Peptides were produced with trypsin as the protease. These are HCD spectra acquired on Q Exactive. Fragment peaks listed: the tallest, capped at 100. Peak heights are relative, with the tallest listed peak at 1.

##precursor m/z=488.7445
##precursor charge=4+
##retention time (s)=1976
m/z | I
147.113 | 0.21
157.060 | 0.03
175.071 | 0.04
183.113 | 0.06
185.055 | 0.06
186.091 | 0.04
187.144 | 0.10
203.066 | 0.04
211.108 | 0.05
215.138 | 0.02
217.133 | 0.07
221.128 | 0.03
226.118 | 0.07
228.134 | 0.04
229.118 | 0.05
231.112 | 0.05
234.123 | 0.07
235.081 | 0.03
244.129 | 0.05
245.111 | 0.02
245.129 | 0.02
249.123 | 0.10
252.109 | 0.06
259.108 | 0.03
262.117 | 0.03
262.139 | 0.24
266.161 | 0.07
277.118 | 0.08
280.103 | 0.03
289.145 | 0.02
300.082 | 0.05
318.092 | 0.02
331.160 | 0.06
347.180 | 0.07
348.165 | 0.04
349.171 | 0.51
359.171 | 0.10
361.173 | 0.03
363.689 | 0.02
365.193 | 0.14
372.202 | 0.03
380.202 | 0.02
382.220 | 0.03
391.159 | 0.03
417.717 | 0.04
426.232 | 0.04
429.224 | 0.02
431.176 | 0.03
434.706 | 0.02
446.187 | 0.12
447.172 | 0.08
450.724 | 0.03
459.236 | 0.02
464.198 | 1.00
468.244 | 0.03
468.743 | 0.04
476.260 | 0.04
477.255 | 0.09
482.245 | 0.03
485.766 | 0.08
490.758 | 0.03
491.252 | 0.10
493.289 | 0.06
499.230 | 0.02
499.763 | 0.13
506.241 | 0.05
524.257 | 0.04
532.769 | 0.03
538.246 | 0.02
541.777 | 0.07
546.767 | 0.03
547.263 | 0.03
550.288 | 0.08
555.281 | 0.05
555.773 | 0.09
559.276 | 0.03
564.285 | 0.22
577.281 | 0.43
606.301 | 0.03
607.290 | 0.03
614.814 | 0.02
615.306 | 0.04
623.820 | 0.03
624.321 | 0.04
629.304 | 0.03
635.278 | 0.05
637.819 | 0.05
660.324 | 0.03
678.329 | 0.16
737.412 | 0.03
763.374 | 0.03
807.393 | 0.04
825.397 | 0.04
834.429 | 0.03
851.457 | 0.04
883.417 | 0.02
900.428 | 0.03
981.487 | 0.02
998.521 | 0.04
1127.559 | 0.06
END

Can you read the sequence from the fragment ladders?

The 4+ precursor ion, m/z 488.7445, has neutral mass 1950.949 Da.

With water plus a proton (19.018) as the starting point, the y ladder from the C-terminus reads:
y1 147.113: +128.095 = K
y2 262.139: +115.026 = D
y3 349.171: +87.032 = S
y4 464.198: +115.027 = D
y5 577.281: +113.083 = L/I
y6 678.329: +101.048 = T
y7 825.397: +147.068 = F
Going from the last y ion to the whole peptide (MH+): 1126.56 = residues left unassigned

Start at 1.007 (a proton) and follow the b series from the N-terminus:
b2 228.134: +227.127 = possibly A + R, or L/I + N, or Q + V
b3 365.193: +137.059 = H
b4 493.289: +128.096 = K
b6 737.412: +244.123 = possibly F + P, or L/I + M
b7 851.457: +114.045 = N
b8 998.521: +147.064 = F
b9 1127.559: +129.038 = E

Together the steps give {227.127}HK{244.123}NFEFTLDSDK, with each open stretch written as its mass. Read L as L or I.

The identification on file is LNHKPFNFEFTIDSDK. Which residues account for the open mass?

LN accounts for the 227.127 gap (calc. 227.127).
PF accounts for the 244.123 gap (calc. 244.121).
Its calculated mass is 1950.948 Da, and the precursor gives 1950.949.

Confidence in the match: near certain, 99%
Peak assignments:
mz,ion
147.113,y1+
175.071,internal DS-CO
185.055,internal DS-H2O
187.144,internal TI-CO
203.066,internal DS
211.108,b2-NH3+
215.138,internal TI
217.133,internal PF-CO
221.128,internal FT-CO
228.134,b2+
229.118,internal ID
231.112,internal FT-H2O
234.123,internal FN-CO
244.129,y2-H2O+
245.111,y2-NH3+
245.129,internal PF
249.123,internal FT
252.109,internal NH
259.108,internal FE-H2O
262.117,internal FN
262.139,y2+
266.161,internal HK
277.118,internal FE
289.145,y5++
300.082,internal DSD-H2O
318.092,internal DSD
331.160,y3-H2O+
347.180,b3-H2O+
348.165,b3-NH3+
349.171,y3+
359.171,internal PFN
365.193,b3+
380.202,internal NHK
391.159,internal NFE
417.717,b7-NH3++
426.232,b7++
431.176,internal IDSD
446.187,y4-H2O+
447.172,y4-NH3+
459.236,b11+++
464.198,y4+
476.260,b4-NH3+
477.255,internal NHKP
490.758,b8-H2O++
491.252,b8-NH3++
493.289,b4+
499.763,b8++
506.241,internal PFNF
555.281,b9-H2O++
555.773,b9-NH3++
559.276,y5-H2O+
564.285,b9++
577.281,y5+
629.304,b10-NH3++
635.278,internal PFNFE
637.819,b10++
660.324,y6-H2O+
678.329,y6+
737.412,b6+
807.393,y7-H2O+
825.397,y7+
834.429,b7-NH3+
851.457,b7+
981.487,b8-NH3+
998.521,b8+
1127.559,b9+